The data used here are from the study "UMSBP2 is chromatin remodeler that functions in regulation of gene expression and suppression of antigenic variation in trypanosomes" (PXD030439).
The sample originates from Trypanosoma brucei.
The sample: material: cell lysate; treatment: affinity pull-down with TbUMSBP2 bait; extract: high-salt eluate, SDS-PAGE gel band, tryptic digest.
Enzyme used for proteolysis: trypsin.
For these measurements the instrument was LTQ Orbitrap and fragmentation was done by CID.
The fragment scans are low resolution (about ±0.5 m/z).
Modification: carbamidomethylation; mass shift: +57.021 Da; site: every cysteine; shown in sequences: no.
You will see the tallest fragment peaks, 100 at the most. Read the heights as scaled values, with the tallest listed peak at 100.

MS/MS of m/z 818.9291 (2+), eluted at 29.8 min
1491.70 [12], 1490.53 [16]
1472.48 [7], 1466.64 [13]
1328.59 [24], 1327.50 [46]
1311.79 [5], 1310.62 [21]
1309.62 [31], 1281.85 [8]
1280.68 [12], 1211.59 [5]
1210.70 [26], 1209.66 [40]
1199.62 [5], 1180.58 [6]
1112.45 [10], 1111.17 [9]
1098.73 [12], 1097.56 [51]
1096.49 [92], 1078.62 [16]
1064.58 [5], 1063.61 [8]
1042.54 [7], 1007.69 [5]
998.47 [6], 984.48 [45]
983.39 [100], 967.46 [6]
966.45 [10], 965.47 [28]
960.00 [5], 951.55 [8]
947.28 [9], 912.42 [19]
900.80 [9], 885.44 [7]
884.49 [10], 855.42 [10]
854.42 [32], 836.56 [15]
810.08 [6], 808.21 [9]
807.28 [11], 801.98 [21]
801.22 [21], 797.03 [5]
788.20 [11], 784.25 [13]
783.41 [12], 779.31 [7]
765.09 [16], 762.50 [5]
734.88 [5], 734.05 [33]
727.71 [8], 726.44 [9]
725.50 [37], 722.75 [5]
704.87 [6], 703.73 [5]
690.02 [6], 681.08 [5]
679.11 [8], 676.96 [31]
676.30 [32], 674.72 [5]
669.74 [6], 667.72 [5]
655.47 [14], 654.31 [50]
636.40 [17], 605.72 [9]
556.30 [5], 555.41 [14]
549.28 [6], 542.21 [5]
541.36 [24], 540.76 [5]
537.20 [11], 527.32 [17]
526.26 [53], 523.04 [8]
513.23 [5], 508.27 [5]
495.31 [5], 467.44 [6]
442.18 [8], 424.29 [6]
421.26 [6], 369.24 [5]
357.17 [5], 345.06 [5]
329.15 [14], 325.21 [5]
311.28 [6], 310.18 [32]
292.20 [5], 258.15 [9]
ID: AVDAALLEEAKSEYK
Confidence: 0.99
Modified residues: none; Protein: Mitochondrial processing peptide beta subunit, putative (Tb09.160.3110, Q38F91); Species: Trypanosoma brucei; Residues whose order the peaks leave open: A1-V2, A10-K11, S12-E13, Y14-K15
Fragment ions: 258.15 (a3), 292.20 (y2-H2O), 310.18 (y2), 329.15 (a4), 357.17 (b4), 421.26 (y3-H2O), 508.27 (y4-H2O), 513.23 (a6), 526.26 (y4), 527.32 (y4 isotope), 541.36 (b6), 542.21 (b6 isotope), 636.40 (b7-H2O or y5-H2O), 654.31 (y5 or b7), 676.30 (y12 2+), 725.50 (y6), 726.44 (y6 isotope), 734.05 (y13 2+), 783.41 (b8), 810.08 (precursor-H2O 2+), 854.42 (y7), 855.42 (y7 isotope), 912.42 (b9), 965.47 (b10-H2O or y8-H2O), 983.39 (y8), 984.48 (y8 isotope), 1096.49 (y9), 1097.56 (y9 isotope), 1180.58 (b12-H2O), 1209.66 (y10), 1210.70 (y10 isotope), 1280.68 (y11), 1281.85 (y11 isotope), 1309.62 (b13-H2O), 1327.50 (b13), 1328.59 (b13 isotope), 1466.64 (y13)